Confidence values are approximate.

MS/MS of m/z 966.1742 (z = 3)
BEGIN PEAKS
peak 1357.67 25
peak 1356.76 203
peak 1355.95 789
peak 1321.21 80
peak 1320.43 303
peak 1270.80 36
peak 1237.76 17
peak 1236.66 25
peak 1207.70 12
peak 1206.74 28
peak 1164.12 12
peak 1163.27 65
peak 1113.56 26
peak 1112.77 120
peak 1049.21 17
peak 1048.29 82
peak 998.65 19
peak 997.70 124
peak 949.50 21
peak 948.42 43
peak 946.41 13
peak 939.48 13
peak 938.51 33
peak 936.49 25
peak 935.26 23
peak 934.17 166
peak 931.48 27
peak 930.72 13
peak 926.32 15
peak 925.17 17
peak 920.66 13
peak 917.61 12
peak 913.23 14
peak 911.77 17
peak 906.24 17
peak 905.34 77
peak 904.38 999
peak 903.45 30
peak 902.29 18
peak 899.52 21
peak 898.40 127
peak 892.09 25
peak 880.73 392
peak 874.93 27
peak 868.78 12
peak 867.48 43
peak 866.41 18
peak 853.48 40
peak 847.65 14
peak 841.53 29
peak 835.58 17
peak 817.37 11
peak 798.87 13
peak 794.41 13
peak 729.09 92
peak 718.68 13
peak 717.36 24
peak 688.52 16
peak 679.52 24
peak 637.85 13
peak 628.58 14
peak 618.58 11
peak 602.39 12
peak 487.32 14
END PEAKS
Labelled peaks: 679.52: b11-H2O++, 729.09: b12-H2O++, 898.40: b6-H2O+, 903.45: y9+, 997.70: b14++, 1048.29: b15++, 1112.77: b16++, 1163.27: b17++, 1206.74: b18++, 1270.80: b19++, 1320.43: b20++, 1355.95: b21++
Suggested sequence: [TMTpro]-NPLGDDEASATVSK[TMTpro]TETSQVAPA
P(correct): 90%
Formula: C110[13C]14H204N28[15N]4O46; Error: +1.7 ppm; Explained intensity: 39%; Bond coverage: 8 of 22; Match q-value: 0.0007; From protein: Rhodopsin (RHO, P08100); Precursor neutral mass: 2895.501 Da

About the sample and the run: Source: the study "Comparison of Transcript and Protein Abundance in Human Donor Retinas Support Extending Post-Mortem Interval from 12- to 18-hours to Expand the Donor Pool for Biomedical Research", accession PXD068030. The sample is from Homo sapiens. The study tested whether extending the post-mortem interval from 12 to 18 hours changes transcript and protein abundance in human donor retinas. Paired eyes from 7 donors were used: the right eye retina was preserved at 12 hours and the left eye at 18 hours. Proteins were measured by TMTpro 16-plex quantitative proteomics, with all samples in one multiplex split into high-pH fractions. Sample conditions: material: retina (macular punch inferior to fovea); mixed in multiplex: post-mortem interval 12 h and 18 h, 7 donors; fraction: high pH fraction 20% acetonitrile. The proteins were cleaved with trypsin. These are CID spectra acquired on Orbitrap Eclipse. Fragment m/z values are accurate only to about 0.5.